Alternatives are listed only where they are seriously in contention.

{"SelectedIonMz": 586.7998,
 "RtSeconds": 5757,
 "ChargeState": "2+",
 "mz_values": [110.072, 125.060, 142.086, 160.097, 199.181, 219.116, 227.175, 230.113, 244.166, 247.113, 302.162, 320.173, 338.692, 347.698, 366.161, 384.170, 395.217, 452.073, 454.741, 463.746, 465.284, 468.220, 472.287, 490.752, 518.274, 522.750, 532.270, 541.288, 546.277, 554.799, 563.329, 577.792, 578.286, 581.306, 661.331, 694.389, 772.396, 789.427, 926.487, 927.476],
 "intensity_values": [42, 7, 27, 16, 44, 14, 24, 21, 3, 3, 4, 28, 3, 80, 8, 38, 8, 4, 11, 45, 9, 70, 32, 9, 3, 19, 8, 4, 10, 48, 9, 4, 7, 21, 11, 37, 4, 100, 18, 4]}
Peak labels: 244.166 is y2, 563.329 is y4, 789.427 is y6, 395.217 is y6++, 926.487 is y7, 463.746 is y7++, 247.113 is b2, 384.170 is b3, 772.396 is y6-NH3, 454.741 is y7-H2O++, 320.173 is b3-CH4SO, 366.161 is b3-H2O, 219.116 is a2, 554.799 is precursor-CH4SO++, 577.792 is precursor-H2O++, 578.286 is precursor-NH3++, 110.072 is imm(H)
ID: M(ox)VHPEYRPK
How sure: secure
Mods: oxidation on M1
Calculated monoisotopic mass: 1171.5808 Da
Share of listed intensity explained: 45%
Backbone bonds with an ion: 4 of 8
Neutral mass: 1171.585 Da
Stretches of unproven order: M1-V2, P4-E5, Y6-R7, P8-K9

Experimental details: Organism: Homo sapiens. Experimental condition: extract: multidrug inhibitor bead kinase enrichment; method: 2 m monolithic silica-C18 column, Q Exactive. Fragmentation was carried out by HCD.